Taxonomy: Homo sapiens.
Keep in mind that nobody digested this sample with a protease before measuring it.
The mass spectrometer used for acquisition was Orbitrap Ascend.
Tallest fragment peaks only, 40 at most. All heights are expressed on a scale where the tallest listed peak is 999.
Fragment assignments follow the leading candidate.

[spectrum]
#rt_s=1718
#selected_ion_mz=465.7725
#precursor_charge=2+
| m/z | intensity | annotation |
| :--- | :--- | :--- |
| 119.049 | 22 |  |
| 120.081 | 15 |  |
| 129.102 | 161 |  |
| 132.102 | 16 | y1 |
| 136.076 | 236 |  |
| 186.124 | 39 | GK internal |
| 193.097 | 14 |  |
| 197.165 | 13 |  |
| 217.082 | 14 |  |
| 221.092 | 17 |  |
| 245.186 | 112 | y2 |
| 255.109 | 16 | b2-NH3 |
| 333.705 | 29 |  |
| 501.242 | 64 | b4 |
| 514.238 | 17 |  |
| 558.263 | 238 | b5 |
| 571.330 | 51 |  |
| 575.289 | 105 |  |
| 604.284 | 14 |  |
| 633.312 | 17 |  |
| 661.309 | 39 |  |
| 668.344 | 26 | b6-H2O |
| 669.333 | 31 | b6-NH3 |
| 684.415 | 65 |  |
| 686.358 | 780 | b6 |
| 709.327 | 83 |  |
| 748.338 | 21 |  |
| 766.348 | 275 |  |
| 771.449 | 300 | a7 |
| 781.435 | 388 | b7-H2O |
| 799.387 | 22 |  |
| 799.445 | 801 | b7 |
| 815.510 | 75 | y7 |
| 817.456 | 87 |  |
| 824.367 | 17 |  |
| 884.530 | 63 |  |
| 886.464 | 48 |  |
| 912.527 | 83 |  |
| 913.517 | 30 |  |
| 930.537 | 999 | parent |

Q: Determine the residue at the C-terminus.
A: L/I, that is, leucine or isoleucine.

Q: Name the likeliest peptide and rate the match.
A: DRQTGKIL
Certainty: 0.98

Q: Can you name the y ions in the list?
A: y1, y2 and y7.

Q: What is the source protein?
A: Arginine--tRNA ligase, cytoplasmic (RARS1, P54136), residues 621 to 628.

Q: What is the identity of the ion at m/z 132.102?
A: The identity of the m/z 132.102 peak is y1: the last residue (L), charge 1+.

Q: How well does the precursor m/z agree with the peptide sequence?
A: Computed m/z 465.7720, giving +1.1 ppm error.